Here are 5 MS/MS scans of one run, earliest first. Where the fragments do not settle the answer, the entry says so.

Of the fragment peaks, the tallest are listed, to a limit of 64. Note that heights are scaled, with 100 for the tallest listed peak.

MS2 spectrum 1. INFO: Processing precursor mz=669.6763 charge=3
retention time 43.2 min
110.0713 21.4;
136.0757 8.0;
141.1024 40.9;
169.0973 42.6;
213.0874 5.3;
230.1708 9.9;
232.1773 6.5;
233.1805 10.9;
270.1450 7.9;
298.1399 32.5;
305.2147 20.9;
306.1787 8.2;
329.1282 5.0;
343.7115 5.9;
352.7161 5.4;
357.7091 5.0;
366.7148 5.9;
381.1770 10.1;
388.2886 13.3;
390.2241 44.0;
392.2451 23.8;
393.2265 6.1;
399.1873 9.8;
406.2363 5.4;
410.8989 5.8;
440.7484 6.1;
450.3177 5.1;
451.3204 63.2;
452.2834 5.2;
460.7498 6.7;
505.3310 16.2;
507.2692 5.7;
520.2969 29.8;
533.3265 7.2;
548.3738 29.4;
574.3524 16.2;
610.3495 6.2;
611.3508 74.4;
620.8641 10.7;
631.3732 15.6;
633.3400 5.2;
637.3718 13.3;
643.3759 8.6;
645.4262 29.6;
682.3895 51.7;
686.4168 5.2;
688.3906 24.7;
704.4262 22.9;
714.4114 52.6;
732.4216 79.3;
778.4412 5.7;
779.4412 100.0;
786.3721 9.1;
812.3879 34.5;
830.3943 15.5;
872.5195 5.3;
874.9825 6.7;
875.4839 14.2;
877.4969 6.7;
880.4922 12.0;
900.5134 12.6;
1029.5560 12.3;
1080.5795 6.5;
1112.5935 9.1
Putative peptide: (+304.21)-SIS(+79.97)GTPAETPAC(+57.02)K(+304.21) (high)
Chemical formula: C70[13C]14H142N17[15N]4O30PS
Peak labels:
110.0713 21.4 = ?;
136.0757 8.0 = ?;
141.1024 40.9 = internal PA-CO;
169.0973 42.6 = internal PA;
213.0874 5.3 = ?;
230.1708 9.9 = ?;
232.1773 6.5 = ?;
233.1805 10.9 = ?;
270.1450 7.9 = internal TPA;
298.1399 32.5 = internal PAE;
305.2147 20.9 = intact tag;
306.1787 8.2 = y2^2;
329.1282 5.0 = internal PAC(+57.02);
343.7115 5.9 = ?;
352.7161 5.4 = ?;
357.7091 5.0 = ?;
366.7148 5.9 = ?;
381.1770 10.1 = ?;
388.2886 13.3 = ?;
390.2241 44.0 = y4^2;
392.2451 23.8 = b1;
393.2265 6.1 = ?;
399.1873 9.8 = internal TPAE;
406.2363 5.4 = ?;
410.8989 5.8 = ?;
440.7484 6.1 = y5^2;
450.3177 5.1 = ?;
451.3204 63.2 = y1;
452.2834 5.2 = ?;
460.7498 6.7 = ?;
505.3310 16.2 = b2;
507.2692 5.7 = ?;
520.2969 29.8 = ?;
533.3265 7.2 = ?;
548.3738 29.4 = ?;
574.3524 16.2 = b3-H3PO4;
610.3495 6.2 = ?;
611.3508 74.4 = y2;
620.8641 10.7 = ?;
631.3732 15.6 = b4-H3PO4;
633.3400 5.2 = ?;
637.3718 13.3 = ?;
643.3759 8.6 = ?;
645.4262 29.6 = ?;
682.3895 51.7 = y3;
686.4168 5.2 = ?;
688.3906 24.7 = ?;
704.4262 22.9 = ?;
714.4114 52.6 = ?;
732.4216 79.3 = b5-H3PO4;
778.4412 5.7 = ?;
779.4412 100.0 = y4;
786.3721 9.1 = ?;
812.3879 34.5 = b5-H2O;
830.3943 15.5 = b5;
872.5195 5.3 = ?;
874.9825 6.7 = ?;
875.4839 14.2 = ?;
877.4969 6.7 = ?;
880.4922 12.0 = y5;
900.5134 12.6 = b7-H3PO4;
1029.5560 12.3 = b8-H3PO4;
1080.5795 6.5 = ?;
1112.5935 9.1 = ?

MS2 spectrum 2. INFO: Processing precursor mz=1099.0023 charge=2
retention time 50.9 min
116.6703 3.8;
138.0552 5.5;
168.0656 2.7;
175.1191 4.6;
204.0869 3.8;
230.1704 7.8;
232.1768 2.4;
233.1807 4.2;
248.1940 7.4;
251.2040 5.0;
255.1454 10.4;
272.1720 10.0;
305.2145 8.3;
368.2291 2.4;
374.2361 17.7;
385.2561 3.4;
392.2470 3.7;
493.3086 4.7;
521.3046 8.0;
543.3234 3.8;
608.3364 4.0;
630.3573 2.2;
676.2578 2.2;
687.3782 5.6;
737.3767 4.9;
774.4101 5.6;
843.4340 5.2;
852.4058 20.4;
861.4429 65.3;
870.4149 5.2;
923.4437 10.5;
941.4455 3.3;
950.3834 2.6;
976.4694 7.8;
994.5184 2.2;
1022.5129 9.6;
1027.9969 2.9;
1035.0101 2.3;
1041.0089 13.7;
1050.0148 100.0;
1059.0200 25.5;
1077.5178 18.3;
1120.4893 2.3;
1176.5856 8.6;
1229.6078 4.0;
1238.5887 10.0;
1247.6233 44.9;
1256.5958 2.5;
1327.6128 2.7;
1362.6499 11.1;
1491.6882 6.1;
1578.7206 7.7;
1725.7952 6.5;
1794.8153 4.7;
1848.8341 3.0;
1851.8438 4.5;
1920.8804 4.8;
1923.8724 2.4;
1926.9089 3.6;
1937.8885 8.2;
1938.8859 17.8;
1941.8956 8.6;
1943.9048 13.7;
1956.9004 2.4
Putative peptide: (+304.21)-S(+79.97)FSEDAVTDSSGSGTLPR (high)
Chemical formula: C82[13C]7H143N22[15N]2O38P
Peak labels:
116.6703 3.8 = ?;
138.0552 5.5 = ?;
168.0656 2.7 = ?;
175.1191 4.6 = y1;
204.0869 3.8 = ?;
230.1704 7.8 = ?;
232.1768 2.4 = ?;
233.1807 4.2 = ?;
248.1940 7.4 = ?;
251.2040 5.0 = ?;
255.1454 10.4 = y2-NH3;
272.1720 10.0 = y2;
305.2145 8.3 = intact tag;
368.2291 2.4 = y3-NH3;
374.2361 17.7 = ?;
385.2561 3.4 = y3;
392.2470 3.7 = ?;
493.3086 4.7 = ?;
521.3046 8.0 = b2-H3PO4;
543.3234 3.8 = y5;
608.3364 4.0 = b3-H3PO4;
630.3573 2.2 = y6;
676.2578 2.2 = ?;
687.3782 5.6 = y7;
737.3767 4.9 = b4-H3PO4;
774.4101 5.6 = y8;
843.4340 5.2 = y9-H2O;
852.4058 20.4 = b5-H3PO4;
861.4429 65.3 = y9;
870.4149 5.2 = ?;
923.4437 10.5 = b6-H3PO4;
941.4455 3.3 = ?;
950.3834 2.6 = b5;
976.4694 7.8 = y10;
994.5184 2.2 = ?;
1022.5129 9.6 = b7-H3PO4;
1027.9969 2.9 = ?;
1035.0101 2.3 = ?;
1041.0089 13.7 = ?;
1050.0148 100.0 = precursor-H3PO4^2;
1059.0200 25.5 = ?;
1077.5178 18.3 = y11;
1120.4893 2.3 = b7;
1176.5856 8.6 = y12;
1229.6078 4.0 = y13-H2O;
1238.5887 10.0 = b9-H3PO4;
1247.6233 44.9 = y13;
1256.5958 2.5 = ?;
1327.6128 2.7 = ?;
1362.6499 11.1 = y14;
1491.6882 6.1 = y15;
1578.7206 7.7 = y16;
1725.7952 6.5 = y17;
1794.8153 4.7 = ?;
1848.8341 3.0 = ?;
1851.8438 4.5 = ?;
1920.8804 4.8 = ?;
1923.8724 2.4 = ?;
1926.9089 3.6 = ?;
1937.8885 8.2 = ?;
1938.8859 17.8 = ?;
1941.8956 8.6 = ?;
1943.9048 13.7 = ?;
1956.9004 2.4 = ?

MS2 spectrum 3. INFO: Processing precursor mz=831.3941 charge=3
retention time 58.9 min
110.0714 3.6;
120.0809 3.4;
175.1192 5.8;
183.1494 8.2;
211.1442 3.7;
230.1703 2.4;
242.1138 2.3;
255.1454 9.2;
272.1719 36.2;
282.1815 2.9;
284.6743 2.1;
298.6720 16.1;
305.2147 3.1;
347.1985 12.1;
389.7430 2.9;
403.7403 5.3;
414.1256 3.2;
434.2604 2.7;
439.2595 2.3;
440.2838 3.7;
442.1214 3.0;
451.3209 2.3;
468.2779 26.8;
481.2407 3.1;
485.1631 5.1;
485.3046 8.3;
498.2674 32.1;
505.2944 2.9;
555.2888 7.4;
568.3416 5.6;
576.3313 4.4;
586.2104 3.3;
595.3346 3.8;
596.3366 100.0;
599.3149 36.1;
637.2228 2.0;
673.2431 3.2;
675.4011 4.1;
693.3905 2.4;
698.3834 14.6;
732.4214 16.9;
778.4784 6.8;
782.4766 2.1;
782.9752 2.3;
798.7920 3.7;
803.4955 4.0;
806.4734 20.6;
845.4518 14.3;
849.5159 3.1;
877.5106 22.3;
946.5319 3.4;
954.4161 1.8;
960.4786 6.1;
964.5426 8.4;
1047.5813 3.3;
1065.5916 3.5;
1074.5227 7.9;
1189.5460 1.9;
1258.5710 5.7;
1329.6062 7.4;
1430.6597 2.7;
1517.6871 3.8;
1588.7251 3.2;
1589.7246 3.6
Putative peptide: (+304.21)-YQPLASTAS(+79.97)DNDFVTPEPR (high)
Chemical formula: C100[13C]7H164N25[15N]2O39P
Peak labels:
110.0714 3.6 = ?;
120.0809 3.4 = immonium F;
175.1192 5.8 = y1;
183.1494 8.2 = internal PL-CO;
211.1442 3.7 = internal PL;
230.1703 2.4 = ?;
242.1138 2.3 = ?;
255.1454 9.2 = y2-NH3;
272.1719 36.2 = y2;
282.1815 2.9 = internal PLA;
284.6743 2.1 = ?;
298.6720 16.1 = ?;
305.2147 3.1 = intact tag;
347.1985 12.1 = ?;
389.7430 2.9 = ?;
403.7403 5.3 = ?;
414.1256 3.2 = ?;
434.2604 2.7 = ?;
439.2595 2.3 = ?;
440.2838 3.7 = a1;
442.1214 3.0 = ?;
451.3209 2.3 = ?;
468.2779 26.8 = b1;
481.2407 3.1 = y4-NH3;
485.1631 5.1 = ?;
485.3046 8.3 = ?;
498.2674 32.1 = y4;
505.2944 2.9 = ?;
555.2888 7.4 = ?;
568.3416 5.6 = a2;
576.3313 4.4 = ?;
586.2104 3.3 = ?;
595.3346 3.8 = ?;
596.3366 100.0 = b2;
599.3149 36.1 = y5;
637.2228 2.0 = ?;
673.2431 3.2 = ?;
675.4011 4.1 = ?;
693.3905 2.4 = b3;
698.3834 14.6 = y6;
732.4214 16.9 = ?;
778.4784 6.8 = a4;
782.4766 2.1 = ?;
782.9752 2.3 = ?;
798.7920 3.7 = ?;
803.4955 4.0 = ?;
806.4734 20.6 = b4;
845.4518 14.3 = y7;
849.5159 3.1 = a5;
877.5106 22.3 = b5;
946.5319 3.4 = b6-H2O;
954.4161 1.8 = ?;
960.4786 6.1 = y8;
964.5426 8.4 = b6;
1047.5813 3.3 = b7-H2O;
1065.5916 3.5 = b7;
1074.5227 7.9 = y9;
1189.5460 1.9 = y10;
1258.5710 5.7 = y11-H3PO4;
1329.6062 7.4 = y12-H3PO4;
1430.6597 2.7 = y13-H3PO4;
1517.6871 3.8 = y14-H3PO4;
1588.7251 3.2 = y15-H3PO4;
1589.7246 3.6 = y15-H3PO4 iso1

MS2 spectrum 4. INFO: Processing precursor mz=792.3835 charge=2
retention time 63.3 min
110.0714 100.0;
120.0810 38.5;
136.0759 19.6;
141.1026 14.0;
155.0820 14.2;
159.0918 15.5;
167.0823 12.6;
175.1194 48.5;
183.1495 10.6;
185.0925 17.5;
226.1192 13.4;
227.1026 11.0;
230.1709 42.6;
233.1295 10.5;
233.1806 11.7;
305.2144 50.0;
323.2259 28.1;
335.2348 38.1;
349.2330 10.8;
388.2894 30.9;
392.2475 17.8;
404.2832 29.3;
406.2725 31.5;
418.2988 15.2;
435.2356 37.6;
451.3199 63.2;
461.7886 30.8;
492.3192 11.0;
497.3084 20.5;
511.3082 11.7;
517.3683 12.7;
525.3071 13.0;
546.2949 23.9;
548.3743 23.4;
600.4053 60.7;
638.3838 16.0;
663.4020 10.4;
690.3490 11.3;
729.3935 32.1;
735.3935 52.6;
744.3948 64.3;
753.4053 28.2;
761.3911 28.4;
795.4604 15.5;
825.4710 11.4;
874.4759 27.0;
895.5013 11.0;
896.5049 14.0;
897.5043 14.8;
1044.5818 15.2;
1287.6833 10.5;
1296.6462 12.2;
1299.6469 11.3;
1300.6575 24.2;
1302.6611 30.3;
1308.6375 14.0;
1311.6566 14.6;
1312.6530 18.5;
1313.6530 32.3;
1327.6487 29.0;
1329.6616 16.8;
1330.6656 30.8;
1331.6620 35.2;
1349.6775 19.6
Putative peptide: (+304.21)-SVFWASS(+79.97)PYR (medium) or (+304.21)-SVFWAS(+79.97)SPYR (very low)
Positional isomers that this scan does not fully resolve.
Peak labels, taking the likeliest candidate:
110.0714 100.0 = ?;
120.0810 38.5 = immonium F;
136.0759 19.6 = immonium Y;
141.1026 14.0 = ?;
155.0820 14.2 = ?;
159.0918 15.5 = immonium W;
167.0823 12.6 = ?;
175.1194 48.5 = y1;
183.1495 10.6 = ?;
185.0925 17.5 = ?;
226.1192 13.4 = ?;
227.1026 11.0 = ?;
230.1709 42.6 = ?;
233.1295 10.5 = ?;
233.1806 11.7 = ?;
305.2144 50.0 = intact tag;
323.2259 28.1 = ?;
335.2348 38.1 = ?;
349.2330 10.8 = ?;
388.2894 30.9 = ?;
392.2475 17.8 = b1;
404.2832 29.3 = ?;
406.2725 31.5 = ?;
418.2988 15.2 = ?;
435.2356 37.6 = y3;
451.3199 63.2 = ?;
461.7886 30.8 = ?;
492.3192 11.0 = ?;
497.3084 20.5 = ?;
511.3082 11.7 = ?;
517.3683 12.7 = ?;
525.3071 13.0 = ?;
546.2949 23.9 = ?;
548.3743 23.4 = ?;
600.4053 60.7 = ?;
638.3838 16.0 = b3;
663.4020 10.4 = ?;
690.3490 11.3 = ?;
729.3935 32.1 = ?;
735.3935 52.6 = ?;
744.3948 64.3 = ?;
753.4053 28.2 = ?;
761.3911 28.4 = ?;
795.4604 15.5 = ?;
825.4710 11.4 = ?;
874.4759 27.0 = ?;
895.5013 11.0 = b5;
896.5049 14.0 = ?;
897.5043 14.8 = ?;
1044.5818 15.2 = ?;
1287.6833 10.5 = ?;
1296.6462 12.2 = ?;
1299.6469 11.3 = ?;
1300.6575 24.2 = ?;
1302.6611 30.3 = ?;
1308.6375 14.0 = ?;
1311.6566 14.6 = ?;
1312.6530 18.5 = ?;
1313.6530 32.3 = ?;
1327.6487 29.0 = ?;
1329.6616 16.8 = ?;
1330.6656 30.8 = ?;
1331.6620 35.2 = ?;
1349.6775 19.6 = ?

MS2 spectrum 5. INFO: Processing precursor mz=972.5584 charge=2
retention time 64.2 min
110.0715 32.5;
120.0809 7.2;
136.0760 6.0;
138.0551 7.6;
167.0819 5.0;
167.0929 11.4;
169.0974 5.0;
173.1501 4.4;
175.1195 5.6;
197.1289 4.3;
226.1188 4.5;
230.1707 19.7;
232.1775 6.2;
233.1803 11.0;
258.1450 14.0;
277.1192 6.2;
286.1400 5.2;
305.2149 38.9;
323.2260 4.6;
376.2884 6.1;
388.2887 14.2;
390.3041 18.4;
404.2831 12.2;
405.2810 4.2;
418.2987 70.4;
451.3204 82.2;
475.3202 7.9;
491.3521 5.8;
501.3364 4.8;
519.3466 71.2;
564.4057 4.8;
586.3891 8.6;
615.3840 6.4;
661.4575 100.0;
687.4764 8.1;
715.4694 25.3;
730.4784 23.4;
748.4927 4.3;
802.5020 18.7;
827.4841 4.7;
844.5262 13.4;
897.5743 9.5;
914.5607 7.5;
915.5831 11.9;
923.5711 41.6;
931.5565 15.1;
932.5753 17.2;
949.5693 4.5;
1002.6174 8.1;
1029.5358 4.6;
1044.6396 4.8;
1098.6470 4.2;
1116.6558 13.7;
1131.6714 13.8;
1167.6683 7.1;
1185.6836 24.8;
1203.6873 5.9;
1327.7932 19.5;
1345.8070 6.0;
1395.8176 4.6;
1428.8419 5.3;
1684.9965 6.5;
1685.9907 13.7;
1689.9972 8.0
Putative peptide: (+304.21)-LTPVSLSNS(+79.97)PIK(+304.21) (high)
Chemical formula: C72[13C]14H149N16[15N]4O27P
Peak labels:
110.0715 32.5 = ?;
120.0809 7.2 = ?;
136.0760 6.0 = ?;
138.0551 7.6 = ?;
167.0819 5.0 = ?;
167.0929 11.4 = ?;
169.0974 5.0 = ?;
173.1501 4.4 = ?;
175.1195 5.6 = ?;
197.1289 4.3 = internal PV;
226.1188 4.5 = ?;
230.1707 19.7 = ?;
232.1775 6.2 = ?;
233.1803 11.0 = ?;
258.1450 14.0 = ?;
277.1192 6.2 = ?;
286.1400 5.2 = ?;
305.2149 38.9 = intact tag;
323.2260 4.6 = ?;
376.2884 6.1 = ?;
388.2887 14.2 = ?;
390.3041 18.4 = a1;
404.2831 12.2 = ?;
405.2810 4.2 = ?;
418.2987 70.4 = b1;
451.3204 82.2 = y1;
475.3202 7.9 = ?;
491.3521 5.8 = a2;
501.3364 4.8 = b2-H2O;
519.3466 71.2 = b2;
564.4057 4.8 = y2;
586.3891 8.6 = ?;
615.3840 6.4 = ?;
661.4575 100.0 = y3;
687.4764 8.1 = a4;
715.4694 25.3 = b4;
730.4784 23.4 = y4-H3PO4;
748.4927 4.3 = ?;
802.5020 18.7 = b5;
827.4841 4.7 = ?;
844.5262 13.4 = y5-H3PO4;
897.5743 9.5 = b6-H2O;
914.5607 7.5 = ?;
915.5831 11.9 = b6;
923.5711 41.6 = precursor-H3PO4^2;
931.5565 15.1 = y6-H3PO4;
932.5753 17.2 = ?;
949.5693 4.5 = ?;
1002.6174 8.1 = b7;
1029.5358 4.6 = y6;
1044.6396 4.8 = y7-H3PO4;
1098.6470 4.2 = b8-H2O;
1116.6558 13.7 = b8;
1131.6714 13.8 = y8-H3PO4;
1167.6683 7.1 = ?;
1185.6836 24.8 = b9-H3PO4;
1203.6873 5.9 = ?;
1327.7932 19.5 = y10-H3PO4;
1345.8070 6.0 = ?;
1395.8176 4.6 = b11-H3PO4;
1428.8419 5.3 = y11-H3PO4;
1684.9965 6.5 = ?;
1685.9907 13.7 = ?;
1689.9972 8.0 = ?

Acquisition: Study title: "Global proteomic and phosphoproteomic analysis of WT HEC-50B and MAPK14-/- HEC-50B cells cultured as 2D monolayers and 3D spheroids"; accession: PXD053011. Species sampled: Homo sapiens. Conditions of this sample: strain: HEC-50B; material: cells; time: 12 days culture; extract: phosphopeptides (Fe-NTA enrichment); mixed conditions: wild type and MAPK14 knockout, 2D monolayer and 3D spheroid; fraction: 3. The sample was digested using trypsin. Tandem mass spectra were obtained on Orbitrap Exploris 480 by means of HCD fragmentation.